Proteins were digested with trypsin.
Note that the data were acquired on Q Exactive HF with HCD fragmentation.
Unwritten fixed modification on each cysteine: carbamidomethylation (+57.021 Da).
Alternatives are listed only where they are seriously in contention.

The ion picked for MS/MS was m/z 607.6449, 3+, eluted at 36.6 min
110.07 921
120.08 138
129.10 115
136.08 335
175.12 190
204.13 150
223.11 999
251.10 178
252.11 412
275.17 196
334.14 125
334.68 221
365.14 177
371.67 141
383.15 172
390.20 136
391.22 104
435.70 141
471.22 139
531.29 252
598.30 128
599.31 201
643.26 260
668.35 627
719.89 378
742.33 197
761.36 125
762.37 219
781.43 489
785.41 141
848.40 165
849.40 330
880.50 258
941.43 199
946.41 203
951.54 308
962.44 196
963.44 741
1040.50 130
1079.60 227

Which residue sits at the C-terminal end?
That is arginine (R).

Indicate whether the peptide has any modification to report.
No.

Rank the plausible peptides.
HNMPYVQAVIHEVQR
Certainty: confident, 99%

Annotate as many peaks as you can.
immonium H (110.07); y5 (668.35); y6 (781.43); b2 (252.11); y12^2 (719.89); immonium Y (136.08); y8 (951.54); b5 (643.26); y7 (880.50); y4 (531.29); y9 (1079.60); y5^2 (334.68); b8 (941.43); b6 (742.33); y1 (175.12); b3-H2O (365.14); b3 (383.15); b6^2 (371.67); b7^2 (435.70); y13^2 (785.41); b8^2 (471.22); b9 (1040.50); y6^2 (391.22)

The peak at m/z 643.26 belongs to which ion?
m/z 643.26 corresponds to b5, i.e. the first 5 residues (HNMPY), charge 1+.

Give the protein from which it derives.
Cytochrome P450 2F2-like (LOC118315599, A0A8D3CZF8), residues 393 to 407; it is shared, with other genes numbering 2.